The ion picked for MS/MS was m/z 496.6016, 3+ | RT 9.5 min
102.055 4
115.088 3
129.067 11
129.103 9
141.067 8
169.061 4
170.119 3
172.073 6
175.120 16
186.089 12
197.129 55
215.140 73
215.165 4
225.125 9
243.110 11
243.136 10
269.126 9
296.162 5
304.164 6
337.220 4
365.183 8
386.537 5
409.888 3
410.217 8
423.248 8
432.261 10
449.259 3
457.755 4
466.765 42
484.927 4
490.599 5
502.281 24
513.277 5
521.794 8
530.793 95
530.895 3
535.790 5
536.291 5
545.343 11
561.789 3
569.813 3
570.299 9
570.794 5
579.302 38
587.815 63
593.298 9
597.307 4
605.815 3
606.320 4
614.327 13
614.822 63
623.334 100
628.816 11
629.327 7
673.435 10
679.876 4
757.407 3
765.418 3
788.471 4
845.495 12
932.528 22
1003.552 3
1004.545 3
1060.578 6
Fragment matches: 175.120 y1 +R | 304.164 y2 +E | 432.261 y3 +K | 545.343 y4 +L | 673.435 y5 +K | 337.220 y5^2 | 788.471 y6 +D | 845.495 y7 +G | 423.248 y7^2 | 932.528 y8 +S | 466.765 y8^2 | 1003.552 y9 +A | 502.281 y9^2 | 1060.578 y10 +G | 530.793 y10^2 | 587.815 y11^2 +N | 623.334 y12^2 +A | 679.876 y13^2 +I | 243.136 b2 +EI | 457.755 y8-H2O^2 | 521.794 y10-H2O^2 | 579.302 y11-NH3^2 | 614.327 y12-H2O^2 | 614.822 y12-NH3^2 | 225.125 b2-H2O | 296.162 b3-H2O | 102.055 a1 | 215.140 a2 | 490.599 precursor-H2O^3 | 129.067 int GA | 172.073 int NG | 186.089 int AN | 243.110 int ANG
Possible peptides:
* EIANGASGDKLKER (99%)
Bonds covered: 13 of 13
Measured neutral mass: 1486.783 Da
Stretches of unproven order: none

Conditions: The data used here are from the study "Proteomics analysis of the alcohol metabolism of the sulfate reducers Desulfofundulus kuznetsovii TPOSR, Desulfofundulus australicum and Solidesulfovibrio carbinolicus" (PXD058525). Conditions of this sample: material: cells; genotype: wild type; treatment: electron donor: methanol; dose: 20 mM; medium: sulfate basal medium with cobalt and vitamin B12; time: mid-exponential phase. Proteins were digested with trypsin. For these measurements the instrument was Orbitrap Exploris 480 and fragmentation was done by HCD.